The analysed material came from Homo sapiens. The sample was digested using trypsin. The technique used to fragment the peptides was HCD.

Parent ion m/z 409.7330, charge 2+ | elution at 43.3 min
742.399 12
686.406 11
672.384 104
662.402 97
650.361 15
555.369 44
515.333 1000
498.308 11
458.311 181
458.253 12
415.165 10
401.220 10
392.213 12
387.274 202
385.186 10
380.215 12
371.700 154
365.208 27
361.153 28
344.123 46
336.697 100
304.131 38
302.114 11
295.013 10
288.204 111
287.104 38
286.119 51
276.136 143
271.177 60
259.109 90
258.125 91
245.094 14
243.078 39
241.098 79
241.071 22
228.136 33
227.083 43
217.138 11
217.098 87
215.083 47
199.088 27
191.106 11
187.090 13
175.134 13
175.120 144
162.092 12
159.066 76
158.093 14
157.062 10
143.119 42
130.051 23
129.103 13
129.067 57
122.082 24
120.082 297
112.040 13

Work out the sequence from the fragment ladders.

With a charge of 2+, the precursor at m/z 409.7330 amounts to 817.451 Da as a neutral molecule.

y ions, from the C-terminus, starting at water plus a proton (19.018):
y1 175.120: +156.102 = R
y2 288.204: +113.084 = L/I
y3 387.274: +99.070 = V
y4 458.311: +71.037 = A
y5 515.333: +57.022 = G
y6 662.402: +147.069 = F
From the last y ion up to MH+: 156.06 = N with the terminal +42.01

The b ladder begins at 1.007 (a proton) and is read from the N-terminus:
b1 157.062: +156.055 = N with the terminal +42.01
b2 304.131: +147.069 = F
b3 361.153: +57.022 = G

matched_peptide = (+42.01)-NFGAVLR; calculated_mass = 817.445 Da. The mass differences alone cannot distinguish L from I.

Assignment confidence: firm, 99%
Peak annotations:
immonium F	120.082
a1	129.067
b1	157.062
y1-NH3	158.093
y1	175.120
int(GAV)	228.136
y2-NH3	271.177
a2	276.136
b2-H2O	286.119
b2-NH3	287.104
y2	288.204
b2	304.131
b3-NH3	344.123
b3	361.153
y3	387.274
precursor-NH3^2	401.220
b4-NH3	415.165
y4	458.311
y5-NH3	498.308
y5	515.333
y6	662.402